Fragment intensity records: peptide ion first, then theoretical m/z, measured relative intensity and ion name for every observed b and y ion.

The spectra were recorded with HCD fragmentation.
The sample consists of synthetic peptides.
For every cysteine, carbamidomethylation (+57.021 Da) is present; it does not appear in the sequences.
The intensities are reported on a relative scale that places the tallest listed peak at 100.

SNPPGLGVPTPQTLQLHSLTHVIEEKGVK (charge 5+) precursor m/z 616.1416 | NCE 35
147.113:52.2 <y1>
202.082:49.3 <b2>
246.181:8.1 <y2>
268.160:20.2 <y7+++>
301.183:8.0 <y8+++>
431.298:16.7 <y4>
451.271:10.2 <y8++>
519.801:8.1 <y9++>
570.325:9.1 <y10++>
623.315:54.4 <b7>
644.702:11.3 <y17+++>
670.383:23.3 <y12++>
689.383:29.3 <y6>
719.739:100.0 <y19+++>
722.383:40.4 <b8>
738.912:23.2 <y13++>
753.422:12.7 <y20+++>
795.454:23.4 <y14++>
802.467:54.2 <y7>
819.436:12.9 <b9>
859.483:8.5 <y15++>
901.535:24.2 <y8>
916.025:15.4 <y16++>
966.549:37.8 <y17++>
1030.579:16.8 <y18++>
1038.594:11.5 <y9>
1079.105:23.1 <y19++>
1139.642:11.6 <y10>

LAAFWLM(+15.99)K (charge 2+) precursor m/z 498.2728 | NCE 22
147.113:4.2 <y1>
185.128:72.0 <b2>
256.166:20.3 <b3>
294.148:5.1 <y2>
297.159:0.4 <y4++>
370.694:1.9 <y5++>
403.234:3.8 <b4>
406.212:14.9 <y6++>
407.232:7.2 <y3>
441.731:3.8 <y7++>
589.313:2.7 <b5>
593.312:22.7 <y4>
702.397:1.6 <b6>
740.380:30.8 <y5>
811.417:100.0 <y6>
849.433:2.6 <b7>
882.454:28.8 <y7>

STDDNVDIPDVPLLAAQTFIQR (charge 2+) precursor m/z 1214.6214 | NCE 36
175.119:10.7 <y1>
189.087:7.1 <b2>
303.178:5.8 <y2>
304.114:4.1 <b3>
416.262:4.1 <y3>
419.141:11.7 <b4>
533.184:11.2 <b5>
563.330:7.3 <y4>
632.252:16.5 <b6>
664.378:6.2 <y5>
747.279:8.6 <b7>
792.436:6.2 <y6>
860.363:2.9 <b8>
863.473:12.9 <y7>
934.510:16.7 <y8>
1047.595:7.3 <y9>
1160.679:1.9 <y10>
1257.731:58.4 <y11>
1356.800:39.8 <y12>
1471.827:3.9 <y13>
1568.880:100.0 <y14>
1681.964:5.4 <y15>
1796.990:6.6 <y16>

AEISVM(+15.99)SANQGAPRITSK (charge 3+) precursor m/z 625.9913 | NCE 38
147.113:15.3 <y1>
201.087:100.0 <b2>
234.145:16.7 <y2>
314.171:9.4 <b3>
335.193:8.9 <y3>
351.219:2.2 <y6++>
401.203:6.0 <b4>
415.248:2.1 <y8++>
448.277:6.2 <y4>
479.277:3.0 <y9++>
500.271:2.8 <b5>
536.299:8.4 <y10++>
571.817:7.7 <y11++>
604.378:3.9 <y5>
615.333:15.1 <y12++>
688.851:16.2 <y13++>
701.430:61.5 <y6>
738.385:3.3 <y14++>
772.468:13.3 <y7>
781.901:3.8 <y15++>
829.489:74.9 <y8>
838.443:2.2 <y16++>
957.548:26.8 <y9>
1071.591:43.6 <y10>
1142.628:16.5 <y11>
1229.660:29.8 <y12>
1376.695:3.9 <y13>

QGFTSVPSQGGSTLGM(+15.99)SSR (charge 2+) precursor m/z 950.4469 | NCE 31
333.156:10.5 <b3>
349.183:4.6 <y3>
434.203:4.2 <b4>
553.240:5.2 <y5>
640.799:11.8 <y13++>
968.447:7.9 <y10>
1183.537:4.7 <y12>
1280.590:100.0 <y13>
1379.658:4.7 <y14>
1466.690:7.2 <y15>
1567.738:4.9 <y16>

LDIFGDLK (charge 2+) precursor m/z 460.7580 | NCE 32
147.113:28.0 <y1>
229.118:59.9 <b2>
260.197:72.1 <y2>
342.202:4.6 <b3>
375.224:12.6 <y3>
432.245:47.1 <y4>
579.314:100.0 <y5>
692.398:81.4 <y6>
807.425:79.8 <y7>

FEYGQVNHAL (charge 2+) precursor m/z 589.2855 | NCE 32
132.102:3.5 <y1>
203.139:3.4 <y2>
277.118:100.0 <b2>
340.198:38.6 <y3>
440.182:3.2 <b3>
451.230:5.3 <y8++>
454.241:34.6 <y4>
488.220:1.2 <b8++>
497.203:1.8 <b4>
553.309:22.7 <y5>
681.368:8.6 <y6>
724.330:0.7 <b6>
738.389:61.8 <y7>
838.373:1.0 <b7>
901.453:77.6 <y8>
975.432:0.7 <b8>
1030.495:12.6 <y9>

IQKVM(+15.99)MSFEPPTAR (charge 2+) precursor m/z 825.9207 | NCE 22
175.119:10.6 <y1>
242.150:29.1 <b2>
370.245:11.5 <b3>
469.313:26.9 <b4>
541.309:100.0 <y5>
616.349:14.2 <b5>
670.352:11.6 <y6>
705.349:61.1 <y12++>
747.389:9.0 <b6>
769.379:18.4 <y13++>
904.452:22.7 <y8>
1035.493:19.3 <y9>
1110.532:50.8 <b9>
1182.528:22.6 <y10>
1281.597:24.5 <y11>

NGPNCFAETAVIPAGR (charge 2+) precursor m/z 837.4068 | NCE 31
175.119:5.4 <y1>
269.124:4.5 <b3>
303.178:1.6 <y3>
400.230:100.0 <y4>
513.314:25.1 <y5>
543.198:1.9 <b5>
612.383:12.9 <y6>
683.420:19.3 <y7>
751.875:7.2 <y14++>
780.385:1.8 <y15++>
784.468:32.1 <y8>
913.510:29.9 <y9>
984.547:39.0 <y10>
1062.431:1.9 <b10>
1131.616:32.7 <y11>
1291.646:15.4 <y12>
1405.689:5.0 <y13>

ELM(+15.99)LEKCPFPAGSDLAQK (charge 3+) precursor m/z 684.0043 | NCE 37
147.113:50.0 <y1>
243.134:24.3 <b2>
275.171:17.9 <y2>
346.208:20.8 <y3>
390.169:30.7 <b3>
443.735:18.8 <y9++>
459.293:20.7 <y4>
661.352:8.7 <y6>
718.373:38.1 <y7>
789.410:36.5 <y8>
886.463:100.0 <y9>
920.422:16.8 <b7>

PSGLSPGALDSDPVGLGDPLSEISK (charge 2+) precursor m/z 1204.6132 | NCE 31
147.113:8.6 <y1>
185.092:6.1 <b2>
234.145:21.9 <y2>
242.114:21.3 <b3>
347.229:16.3 <y3>
355.198:21.3 <b4>
442.230:43.6 <b5>
476.271:6.8 <y4>
539.282:13.6 <b6>
563.304:16.9 <y5>
667.341:16.7 <b8>
773.440:100.0 <y7>
780.425:13.0 <b9>
871.446:5.5 <y17++>
888.467:6.6 <y8>
895.452:17.5 <b10>
945.489:30.7 <y9>
982.484:6.7 <b11>
984.002:30.5 <y20++>
1058.573:7.6 <y10>
1097.511:48.6 <b12>
1115.594:33.4 <y11>
1194.564:19.4 <b13>
1293.632:9.3 <b14>
1311.715:71.9 <y13>
1513.774:15.4 <y15>
1628.801:10.2 <y16>
1635.786:15.3 <b18>
1966.997:8.0 <y20>